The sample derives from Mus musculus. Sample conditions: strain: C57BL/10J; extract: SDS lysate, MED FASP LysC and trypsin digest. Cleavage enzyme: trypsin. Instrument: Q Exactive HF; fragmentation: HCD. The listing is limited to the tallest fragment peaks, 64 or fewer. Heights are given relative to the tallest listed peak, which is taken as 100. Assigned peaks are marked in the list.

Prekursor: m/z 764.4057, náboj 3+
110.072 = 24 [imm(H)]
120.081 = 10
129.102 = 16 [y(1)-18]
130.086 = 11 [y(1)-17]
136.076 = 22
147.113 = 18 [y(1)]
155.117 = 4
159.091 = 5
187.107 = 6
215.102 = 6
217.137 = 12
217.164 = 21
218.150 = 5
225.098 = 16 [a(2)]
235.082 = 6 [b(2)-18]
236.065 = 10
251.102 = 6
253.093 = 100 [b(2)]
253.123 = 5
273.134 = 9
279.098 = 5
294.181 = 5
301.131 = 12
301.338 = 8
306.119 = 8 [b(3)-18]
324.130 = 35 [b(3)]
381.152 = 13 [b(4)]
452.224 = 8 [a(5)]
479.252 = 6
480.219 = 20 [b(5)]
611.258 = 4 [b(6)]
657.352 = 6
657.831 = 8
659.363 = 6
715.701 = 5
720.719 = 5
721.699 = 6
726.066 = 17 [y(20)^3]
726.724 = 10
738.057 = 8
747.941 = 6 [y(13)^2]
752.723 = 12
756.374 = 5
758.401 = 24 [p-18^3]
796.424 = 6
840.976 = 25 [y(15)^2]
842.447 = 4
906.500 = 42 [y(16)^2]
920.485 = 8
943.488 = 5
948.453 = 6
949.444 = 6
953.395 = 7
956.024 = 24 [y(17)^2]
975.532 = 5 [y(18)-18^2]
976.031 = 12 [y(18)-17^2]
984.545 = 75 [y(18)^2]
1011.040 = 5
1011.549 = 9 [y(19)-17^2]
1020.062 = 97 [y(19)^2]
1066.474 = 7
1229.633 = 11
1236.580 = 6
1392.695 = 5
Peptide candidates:
1. DHAGVMGESNRLLSALIRHSK (good)
PTMs: none
Chemical formula: C96H163N33O30S
Calculated mass: 2290.1964 Da
Cleavages seen: 8 of 20
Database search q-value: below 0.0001